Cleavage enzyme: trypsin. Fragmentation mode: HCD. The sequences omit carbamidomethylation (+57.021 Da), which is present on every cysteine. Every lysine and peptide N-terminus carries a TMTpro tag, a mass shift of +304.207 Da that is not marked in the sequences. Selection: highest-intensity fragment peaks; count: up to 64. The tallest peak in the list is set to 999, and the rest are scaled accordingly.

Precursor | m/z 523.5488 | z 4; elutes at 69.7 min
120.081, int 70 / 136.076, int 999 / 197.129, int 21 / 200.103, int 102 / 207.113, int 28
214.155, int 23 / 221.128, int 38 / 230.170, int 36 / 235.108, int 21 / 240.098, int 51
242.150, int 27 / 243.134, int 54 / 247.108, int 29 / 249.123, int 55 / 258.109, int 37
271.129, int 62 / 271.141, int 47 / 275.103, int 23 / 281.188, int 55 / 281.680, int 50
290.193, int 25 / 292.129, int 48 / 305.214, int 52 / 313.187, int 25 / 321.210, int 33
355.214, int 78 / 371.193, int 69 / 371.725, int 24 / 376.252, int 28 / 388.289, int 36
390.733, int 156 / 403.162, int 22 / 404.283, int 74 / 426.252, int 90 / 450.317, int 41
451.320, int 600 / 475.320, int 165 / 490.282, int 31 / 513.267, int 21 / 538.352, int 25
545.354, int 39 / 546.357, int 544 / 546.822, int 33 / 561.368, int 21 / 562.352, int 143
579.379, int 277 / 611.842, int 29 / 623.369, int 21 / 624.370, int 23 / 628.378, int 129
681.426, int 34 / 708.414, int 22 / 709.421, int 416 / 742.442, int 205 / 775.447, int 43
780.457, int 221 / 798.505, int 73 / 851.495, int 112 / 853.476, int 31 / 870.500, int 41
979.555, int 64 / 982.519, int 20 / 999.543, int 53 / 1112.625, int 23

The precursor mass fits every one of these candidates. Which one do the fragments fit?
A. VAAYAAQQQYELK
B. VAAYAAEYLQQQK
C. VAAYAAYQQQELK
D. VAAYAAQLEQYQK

D: VAAYAAQLEQYQK. b and y ions with a match: 9 for A, 9 for B, 7 for C and 15 for D.

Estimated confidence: 99%
Marked peaks:
m/z 136.076: immonium Y
m/z 200.103: int. AQ
m/z 207.113: int. AY-CO
m/z 214.155: int. QL-CO
m/z 235.108: int. AY
m/z 240.098: int. EQ-H2O
m/z 242.150: int. QL
m/z 243.134: int. LE
m/z 258.109: int. EQ
m/z 271.141: int. AAQ
m/z 281.680: y2-NH3^2
m/z 290.193: y2^2
m/z 292.129: int. QY
m/z 305.214: tag ion
m/z 313.187: int. AQL
m/z 371.193: int. QLE
m/z 371.725: y3^2
m/z 404.283: b1
m/z 451.320: y1
m/z 475.320: b2
m/z 546.357: b3
m/z 561.368: y2-H2O
m/z 562.352: y2-NH3
m/z 579.379: y2
m/z 611.842: y7-H2O^2
m/z 681.426: a4
m/z 709.421: b4
m/z 742.442: y3
m/z 780.457: b5
m/z 851.495: b6
m/z 853.476: y4-NH3
m/z 870.500: y4
m/z 979.555: b7
m/z 982.519: y5-NH3
m/z 999.543: y5
m/z 1112.625: y6